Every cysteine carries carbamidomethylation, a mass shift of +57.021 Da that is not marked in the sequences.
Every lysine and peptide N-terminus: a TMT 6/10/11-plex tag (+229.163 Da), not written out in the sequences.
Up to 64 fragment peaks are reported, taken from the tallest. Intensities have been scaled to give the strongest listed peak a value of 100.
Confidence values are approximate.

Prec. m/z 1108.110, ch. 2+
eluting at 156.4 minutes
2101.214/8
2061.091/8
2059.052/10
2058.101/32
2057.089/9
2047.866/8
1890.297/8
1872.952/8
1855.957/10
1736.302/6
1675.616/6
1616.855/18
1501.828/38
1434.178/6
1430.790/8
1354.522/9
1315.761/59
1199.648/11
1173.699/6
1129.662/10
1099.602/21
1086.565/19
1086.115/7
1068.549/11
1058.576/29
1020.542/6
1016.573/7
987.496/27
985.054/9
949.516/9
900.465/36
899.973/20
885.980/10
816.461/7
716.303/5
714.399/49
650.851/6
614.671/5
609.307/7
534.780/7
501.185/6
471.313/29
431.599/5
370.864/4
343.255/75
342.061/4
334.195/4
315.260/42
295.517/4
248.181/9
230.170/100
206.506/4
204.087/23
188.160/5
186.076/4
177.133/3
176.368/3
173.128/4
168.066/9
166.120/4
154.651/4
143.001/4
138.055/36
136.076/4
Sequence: IQQDADSVITVGRGEVVTV (firm, 99%)
PTMs: only the fixed ones | Calculated monoisotopic mass: 2214.2059 Da | Bond coverage: 12 of 18 | Species: Homo sapiens | Neutral mass: 2214.205 Da | Peptide ends: one end was not made by the enzyme | Residues the ladder does not order: T10-V11, G12-E15, V17-V19
Fragment assignments:
ion	m/z
whole tag	230.170
a1	315.260
b1	343.255
b2	471.313
b4	714.399
y8	816.461
b15^2	899.973
b6	900.465
b16^2	949.516
b7	987.496
y10	1016.573
a8	1058.576
b8-18	1068.549
b8	1086.565
p-17^2	1099.602
y11	1129.662
b9	1199.648
y13	1315.761
y14	1430.790
y15	1501.828
y16	1616.855
y18-17	1855.957
y18	1872.952

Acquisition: Derived from Homo sapiens. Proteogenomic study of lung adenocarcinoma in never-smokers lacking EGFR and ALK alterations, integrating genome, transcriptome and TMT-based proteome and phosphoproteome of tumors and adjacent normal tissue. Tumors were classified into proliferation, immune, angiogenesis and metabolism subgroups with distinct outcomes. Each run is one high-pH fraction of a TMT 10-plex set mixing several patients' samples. Enzyme: trypsin. Which instrument and fragmentation? Q Exactive and HCD.